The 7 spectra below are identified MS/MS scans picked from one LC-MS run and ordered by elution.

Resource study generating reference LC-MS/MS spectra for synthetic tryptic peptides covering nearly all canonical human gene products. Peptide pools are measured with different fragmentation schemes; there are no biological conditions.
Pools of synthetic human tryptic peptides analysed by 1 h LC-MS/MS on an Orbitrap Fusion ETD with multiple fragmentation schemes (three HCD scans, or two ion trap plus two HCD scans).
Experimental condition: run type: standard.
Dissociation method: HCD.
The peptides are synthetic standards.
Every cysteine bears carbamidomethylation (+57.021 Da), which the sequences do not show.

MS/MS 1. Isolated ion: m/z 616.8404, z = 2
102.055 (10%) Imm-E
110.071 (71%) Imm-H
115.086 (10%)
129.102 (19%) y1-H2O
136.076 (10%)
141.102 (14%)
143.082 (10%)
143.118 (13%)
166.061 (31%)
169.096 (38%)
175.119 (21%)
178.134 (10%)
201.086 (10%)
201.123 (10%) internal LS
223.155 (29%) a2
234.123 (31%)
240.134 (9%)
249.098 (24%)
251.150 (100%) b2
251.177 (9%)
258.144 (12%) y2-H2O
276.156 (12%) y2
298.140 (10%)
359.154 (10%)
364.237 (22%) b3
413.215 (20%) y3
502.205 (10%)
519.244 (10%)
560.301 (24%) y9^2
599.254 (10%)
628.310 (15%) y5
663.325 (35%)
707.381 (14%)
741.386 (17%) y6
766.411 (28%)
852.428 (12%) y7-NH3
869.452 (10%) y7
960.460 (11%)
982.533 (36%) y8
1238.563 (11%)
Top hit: LHLQLSQHEK
Conf.: confident
Alternatives: nothing close

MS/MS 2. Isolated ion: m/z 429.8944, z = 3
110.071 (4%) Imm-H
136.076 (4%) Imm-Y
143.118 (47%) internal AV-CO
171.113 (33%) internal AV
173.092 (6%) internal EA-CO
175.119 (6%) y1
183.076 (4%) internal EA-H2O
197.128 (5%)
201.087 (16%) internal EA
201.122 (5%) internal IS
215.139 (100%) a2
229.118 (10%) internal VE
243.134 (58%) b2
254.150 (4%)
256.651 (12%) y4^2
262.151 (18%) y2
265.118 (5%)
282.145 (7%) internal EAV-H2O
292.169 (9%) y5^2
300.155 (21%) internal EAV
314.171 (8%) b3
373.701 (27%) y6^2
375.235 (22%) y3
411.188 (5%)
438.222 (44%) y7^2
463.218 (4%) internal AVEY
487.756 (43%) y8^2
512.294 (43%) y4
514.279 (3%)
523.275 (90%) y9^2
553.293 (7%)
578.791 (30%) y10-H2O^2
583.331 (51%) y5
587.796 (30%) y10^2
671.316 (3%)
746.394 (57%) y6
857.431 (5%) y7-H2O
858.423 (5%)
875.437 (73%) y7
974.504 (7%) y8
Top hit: LEAVEYAHISR
Conf.: confident
Alternatives: nothing close

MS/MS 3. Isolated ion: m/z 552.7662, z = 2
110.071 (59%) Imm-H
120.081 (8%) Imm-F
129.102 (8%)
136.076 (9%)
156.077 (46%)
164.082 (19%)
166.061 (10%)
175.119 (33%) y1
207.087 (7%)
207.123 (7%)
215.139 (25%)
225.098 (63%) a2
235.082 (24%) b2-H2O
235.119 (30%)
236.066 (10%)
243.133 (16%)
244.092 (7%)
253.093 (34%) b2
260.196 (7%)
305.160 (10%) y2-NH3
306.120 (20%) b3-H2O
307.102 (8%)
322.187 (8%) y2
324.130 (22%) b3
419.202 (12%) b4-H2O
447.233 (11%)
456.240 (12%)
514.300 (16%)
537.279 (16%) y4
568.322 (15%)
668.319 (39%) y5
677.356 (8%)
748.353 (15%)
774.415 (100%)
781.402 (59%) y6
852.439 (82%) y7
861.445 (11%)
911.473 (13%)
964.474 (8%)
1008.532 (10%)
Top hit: DHALMTNFR
Conf.: confident
Alternatives: nothing close

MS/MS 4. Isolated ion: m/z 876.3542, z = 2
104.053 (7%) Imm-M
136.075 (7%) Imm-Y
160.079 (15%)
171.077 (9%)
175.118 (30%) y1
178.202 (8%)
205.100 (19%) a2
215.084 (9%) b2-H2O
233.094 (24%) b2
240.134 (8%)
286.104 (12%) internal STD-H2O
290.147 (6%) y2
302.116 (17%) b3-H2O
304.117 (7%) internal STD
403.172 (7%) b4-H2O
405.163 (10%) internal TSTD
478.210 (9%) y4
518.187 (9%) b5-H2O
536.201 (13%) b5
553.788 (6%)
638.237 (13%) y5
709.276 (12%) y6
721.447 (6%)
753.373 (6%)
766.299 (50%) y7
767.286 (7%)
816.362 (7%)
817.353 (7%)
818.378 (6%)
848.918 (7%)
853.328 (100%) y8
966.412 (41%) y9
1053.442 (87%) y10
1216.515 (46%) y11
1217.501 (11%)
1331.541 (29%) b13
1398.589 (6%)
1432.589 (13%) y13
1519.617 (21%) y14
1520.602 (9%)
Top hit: MTSTDYSLSGACGMDR
Conf.: confident
Alternatives: nothing close

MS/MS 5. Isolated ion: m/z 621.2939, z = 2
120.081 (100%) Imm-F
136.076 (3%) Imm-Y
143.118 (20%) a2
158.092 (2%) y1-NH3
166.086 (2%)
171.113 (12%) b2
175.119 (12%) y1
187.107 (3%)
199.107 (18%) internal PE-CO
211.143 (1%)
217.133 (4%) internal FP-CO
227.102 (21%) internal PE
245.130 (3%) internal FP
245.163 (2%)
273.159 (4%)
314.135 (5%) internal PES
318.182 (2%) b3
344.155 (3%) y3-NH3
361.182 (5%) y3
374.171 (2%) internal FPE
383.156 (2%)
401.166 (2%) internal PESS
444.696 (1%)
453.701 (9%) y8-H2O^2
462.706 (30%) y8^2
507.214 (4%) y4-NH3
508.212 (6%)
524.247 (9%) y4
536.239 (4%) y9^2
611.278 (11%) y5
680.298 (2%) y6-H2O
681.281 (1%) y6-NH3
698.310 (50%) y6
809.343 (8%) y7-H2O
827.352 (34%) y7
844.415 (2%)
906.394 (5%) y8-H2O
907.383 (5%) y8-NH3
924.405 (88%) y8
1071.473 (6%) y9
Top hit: GLFPESSYGER
Conf.: confident
Alternatives: nothing close

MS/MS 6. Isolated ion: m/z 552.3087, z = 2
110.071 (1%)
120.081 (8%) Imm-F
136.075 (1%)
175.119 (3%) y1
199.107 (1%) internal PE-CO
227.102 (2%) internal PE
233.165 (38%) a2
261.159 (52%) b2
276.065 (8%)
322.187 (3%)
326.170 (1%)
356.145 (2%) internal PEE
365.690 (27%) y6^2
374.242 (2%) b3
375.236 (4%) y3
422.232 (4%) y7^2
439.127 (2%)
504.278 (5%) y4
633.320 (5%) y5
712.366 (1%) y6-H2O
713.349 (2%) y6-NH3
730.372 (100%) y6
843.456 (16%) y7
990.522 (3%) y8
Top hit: LFIPEELSR
Conf.: confident
Alternatives: nothing close

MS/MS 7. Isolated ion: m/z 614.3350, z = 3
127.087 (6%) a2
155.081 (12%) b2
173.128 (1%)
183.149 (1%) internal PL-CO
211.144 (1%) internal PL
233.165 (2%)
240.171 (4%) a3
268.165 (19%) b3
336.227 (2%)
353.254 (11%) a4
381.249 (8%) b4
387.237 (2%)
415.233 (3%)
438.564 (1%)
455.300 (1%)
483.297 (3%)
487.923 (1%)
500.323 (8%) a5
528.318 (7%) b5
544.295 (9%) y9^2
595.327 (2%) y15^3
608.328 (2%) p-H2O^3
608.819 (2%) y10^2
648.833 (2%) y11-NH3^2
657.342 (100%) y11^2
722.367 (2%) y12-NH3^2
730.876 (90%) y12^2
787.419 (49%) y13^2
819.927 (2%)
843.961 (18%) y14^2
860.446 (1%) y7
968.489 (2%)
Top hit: GPLLFPEARPWLMSAR
Conf.: probable
Alternatives: nothing close